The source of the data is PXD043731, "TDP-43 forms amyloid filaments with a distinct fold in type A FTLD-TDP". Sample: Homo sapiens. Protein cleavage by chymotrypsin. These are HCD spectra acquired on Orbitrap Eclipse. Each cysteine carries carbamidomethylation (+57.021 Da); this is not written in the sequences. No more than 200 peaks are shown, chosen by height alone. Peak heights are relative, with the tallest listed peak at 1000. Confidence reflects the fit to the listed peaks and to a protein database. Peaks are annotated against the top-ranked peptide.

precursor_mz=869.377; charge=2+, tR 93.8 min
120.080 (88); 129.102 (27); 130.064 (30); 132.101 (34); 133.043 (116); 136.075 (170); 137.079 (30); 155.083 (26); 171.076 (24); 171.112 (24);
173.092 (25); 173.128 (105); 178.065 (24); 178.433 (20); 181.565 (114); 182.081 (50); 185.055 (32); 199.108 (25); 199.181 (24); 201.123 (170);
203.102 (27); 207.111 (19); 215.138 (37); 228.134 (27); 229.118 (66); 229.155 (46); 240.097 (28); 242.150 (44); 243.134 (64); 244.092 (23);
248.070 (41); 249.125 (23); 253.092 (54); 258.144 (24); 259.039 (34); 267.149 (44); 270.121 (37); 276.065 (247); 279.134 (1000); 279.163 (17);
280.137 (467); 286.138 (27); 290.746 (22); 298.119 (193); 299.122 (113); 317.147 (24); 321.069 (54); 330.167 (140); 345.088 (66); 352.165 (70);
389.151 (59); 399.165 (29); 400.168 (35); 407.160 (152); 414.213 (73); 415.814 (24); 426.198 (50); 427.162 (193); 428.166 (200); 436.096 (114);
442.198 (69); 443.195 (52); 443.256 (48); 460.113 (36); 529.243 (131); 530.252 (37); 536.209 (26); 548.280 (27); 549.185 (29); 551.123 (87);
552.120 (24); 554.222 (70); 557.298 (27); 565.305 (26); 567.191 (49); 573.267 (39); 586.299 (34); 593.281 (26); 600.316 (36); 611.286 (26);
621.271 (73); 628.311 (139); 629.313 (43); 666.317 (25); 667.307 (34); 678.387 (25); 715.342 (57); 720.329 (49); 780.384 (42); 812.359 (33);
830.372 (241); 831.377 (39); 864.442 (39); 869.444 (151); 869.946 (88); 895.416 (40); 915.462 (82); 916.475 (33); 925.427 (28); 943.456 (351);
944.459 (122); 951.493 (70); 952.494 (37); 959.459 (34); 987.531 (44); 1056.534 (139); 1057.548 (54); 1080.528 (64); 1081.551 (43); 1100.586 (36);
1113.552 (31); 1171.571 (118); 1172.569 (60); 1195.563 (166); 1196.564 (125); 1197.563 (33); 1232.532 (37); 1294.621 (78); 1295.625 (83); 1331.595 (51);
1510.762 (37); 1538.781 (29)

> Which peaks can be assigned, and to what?
y_1 +L = 132.101, y_3 +CD = 407.160, y_4 +C = 567.191, b_3 +YIH = 414.213, b_4 +D = 529.243, b_5 +V = 628.311, b_6 +S = 715.342, b_7 +D = 830.372, b_8 +L = 943.456, b_9 +I = 1056.534, b_10 +D = 1171.571, b_11 +C = 1331.595, y_2-H2O = 229.118, y_3-H2O = 389.151, y_4-H2O = 549.185, b_7-H2O = 812.359, a_5 = 600.316, a_8 = 915.462, internal HDV = 352.165, internal DCC = 436.096, internal DCCD = 551.123, Imm-C(cam) = 133.043, Imm-Y = 136.075, Imm-Y isotope = 137.079, b_5 isotope = 629.313, b_7 isotope = 831.377, b_8 isotope = 944.459

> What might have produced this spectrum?
YIHDVSDLIDCCDL
How sure: confident, 99%
Another precursor seems to contribute: SLELVDESGEIRATAF [z=2] - b_2 = 201.123, b_3 = 330.167, y_9 = 951.493, y_10 = 1080.528, b_11 = 1172.569, y_11 = 1195.563